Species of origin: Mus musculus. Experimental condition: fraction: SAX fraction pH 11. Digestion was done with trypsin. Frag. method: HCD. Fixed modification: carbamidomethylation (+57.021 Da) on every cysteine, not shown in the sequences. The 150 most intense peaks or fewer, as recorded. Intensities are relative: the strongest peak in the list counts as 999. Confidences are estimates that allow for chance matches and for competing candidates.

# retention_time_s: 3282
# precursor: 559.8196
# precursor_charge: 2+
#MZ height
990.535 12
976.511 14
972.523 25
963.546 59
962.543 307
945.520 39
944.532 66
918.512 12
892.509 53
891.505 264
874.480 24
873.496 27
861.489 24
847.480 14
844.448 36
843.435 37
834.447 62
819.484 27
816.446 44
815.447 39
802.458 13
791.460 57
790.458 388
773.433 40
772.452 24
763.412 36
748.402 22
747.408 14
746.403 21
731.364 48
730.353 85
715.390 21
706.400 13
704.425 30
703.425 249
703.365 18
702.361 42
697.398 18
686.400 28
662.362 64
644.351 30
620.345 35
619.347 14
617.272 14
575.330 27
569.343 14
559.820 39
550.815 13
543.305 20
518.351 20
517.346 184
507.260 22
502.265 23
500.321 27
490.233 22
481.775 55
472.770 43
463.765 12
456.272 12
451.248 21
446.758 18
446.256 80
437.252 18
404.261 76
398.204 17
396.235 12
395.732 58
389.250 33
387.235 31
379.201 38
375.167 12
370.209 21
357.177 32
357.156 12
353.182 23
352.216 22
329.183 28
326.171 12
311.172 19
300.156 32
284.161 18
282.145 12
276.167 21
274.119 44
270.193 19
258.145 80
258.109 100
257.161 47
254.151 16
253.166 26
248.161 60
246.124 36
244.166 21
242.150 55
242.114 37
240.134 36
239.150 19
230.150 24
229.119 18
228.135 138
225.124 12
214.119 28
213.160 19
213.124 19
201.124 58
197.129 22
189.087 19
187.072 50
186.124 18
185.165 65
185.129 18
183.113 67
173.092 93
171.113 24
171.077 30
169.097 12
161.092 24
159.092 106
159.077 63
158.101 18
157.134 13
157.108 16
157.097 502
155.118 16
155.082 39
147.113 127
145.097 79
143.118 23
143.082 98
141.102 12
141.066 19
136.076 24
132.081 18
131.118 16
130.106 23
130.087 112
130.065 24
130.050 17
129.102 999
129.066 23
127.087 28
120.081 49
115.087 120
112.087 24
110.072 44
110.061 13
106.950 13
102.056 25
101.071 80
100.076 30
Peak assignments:
| m/z | ion |
|---|---|
| 147.113 | y1 +K |
| 248.161 | y2 +T |
| 404.261 | y3 +R |
| 517.346 | y4 +L |
| 703.425 | y5 +W |
| 352.216 | y5^2 |
| 790.458 | y6 +S |
| 395.732 | y6^2 |
| 891.505 | y7 +T |
| 446.256 | y7^2 |
| 962.543 | y8 +A |
| 481.775 | y8^2 |
| 157.097 | b2 +GV |
| 228.135 | b3 +A |
| 329.183 | b4 +T |
| 972.523 | b9 |
| 130.087 | y1-17 |
| 230.150 | y2-18 |
| 387.235 | y3-17 |
| 500.321 | y4-17 |
| 686.400 | y5-17 |
| 772.452 | y6-18 |
| 773.433 | y6-17 |
| 873.496 | y7-18 |
| 874.480 | y7-17 |
| 437.252 | y7-18^2 |
| 944.532 | y8-18 |
| 945.520 | y8-17 |
| 472.770 | y8-18^2 |
| 311.172 | b4-18 |
| 398.204 | b5-18 |
| 129.102 | a2 |
| 550.815 | precursor-18^2 |
| 559.820 | precursor^2 |
| 143.118 | int VA-28 |
| 145.097 | int AT-28 |
| 155.082 | int AT-18 |
| 161.092 | int TS-28 |
| 171.077 | int TS-18 |
| 171.113 | int VA |
| 173.092 | int AT |
| 189.087 | int TS |
| 246.124 | int SW-28 |
| 270.193 | int LR |
| 274.119 | int SW |
| 357.156 | int TSW-18 |
| 375.167 | int TSW |
| 456.272 | int WLR |
| 543.305 | int SWLR |
| 112.087 | imm. R-17 |
| 159.092 | imm. W |
| 158.101 | b2 iso1 |
| 396.235 | y6^2 iso1 |
| 446.758 | y7^2 iso1 |
| 518.351 | y4 iso1 |
| 704.425 | y5 iso1 |
| 791.460 | y6 iso1 |
| 892.509 | y7 iso1 |
| 963.546 | y8 iso1 |
Potential peptides:
* GVATSWLRTK, 0.99
Elemental formula: C50H83N15O14
Explained intensity: 64%
Backbone bonds with an ion: 8 of 9
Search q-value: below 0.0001
Organism: Mus musculus
Precursor neutral mass: 1117.625 Da
Order taken from the database: G1-V2